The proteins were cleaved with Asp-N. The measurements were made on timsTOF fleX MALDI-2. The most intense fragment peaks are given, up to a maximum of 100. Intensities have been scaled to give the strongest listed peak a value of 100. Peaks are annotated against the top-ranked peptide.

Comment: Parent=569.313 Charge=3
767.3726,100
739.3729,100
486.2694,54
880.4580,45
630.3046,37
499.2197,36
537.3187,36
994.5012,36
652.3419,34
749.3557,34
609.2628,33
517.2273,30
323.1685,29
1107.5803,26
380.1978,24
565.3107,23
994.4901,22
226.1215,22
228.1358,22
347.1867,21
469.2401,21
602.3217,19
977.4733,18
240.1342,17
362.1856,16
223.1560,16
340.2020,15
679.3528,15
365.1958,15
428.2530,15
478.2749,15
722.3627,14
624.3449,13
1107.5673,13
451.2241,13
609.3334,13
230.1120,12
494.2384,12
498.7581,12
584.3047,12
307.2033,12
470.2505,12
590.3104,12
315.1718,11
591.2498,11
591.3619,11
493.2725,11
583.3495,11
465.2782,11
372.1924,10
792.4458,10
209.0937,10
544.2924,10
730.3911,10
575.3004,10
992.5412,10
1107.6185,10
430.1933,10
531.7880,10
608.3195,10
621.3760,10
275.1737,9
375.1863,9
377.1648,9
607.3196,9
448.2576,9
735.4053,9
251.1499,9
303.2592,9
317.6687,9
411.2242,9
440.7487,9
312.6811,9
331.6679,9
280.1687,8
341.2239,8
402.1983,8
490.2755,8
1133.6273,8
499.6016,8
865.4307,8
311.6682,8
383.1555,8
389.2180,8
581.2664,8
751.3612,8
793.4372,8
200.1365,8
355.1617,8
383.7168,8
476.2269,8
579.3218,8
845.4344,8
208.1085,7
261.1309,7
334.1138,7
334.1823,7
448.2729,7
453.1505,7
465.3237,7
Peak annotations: 275.1737 [y2], 389.2180 [y3], 486.2694 [y4], 517.2273 [b5], 630.3046 [b6], 767.3726 [b7], 880.4580 [b8], 994.4901 [b9], 1107.5803 [b10], 372.1924 [y3-NH3], 469.2401 [y4-NH3], 499.2197 [b5-H2O], 749.3557 [b7-H2O], 375.1863 [b7-H2O(2+)], 977.4733 [b9-NH3], 602.3217 [b11-NH3(2+)], 739.3729 [a7], 340.2020 [internal-PNK], 362.1856 [internal-ELH-H2O], 365.1958 [internal-HIN], 380.1978 [internal-ELH], 402.1983 [internal-SGKE], 428.2530 [internal-GKEL]
Call: DSGKELHINLIPNKQ (very strong)
Modifications: none; Intensity explained: 42%; Backbone bonds with an ion: 9 of 14; Neutral mass: 1704.917 Da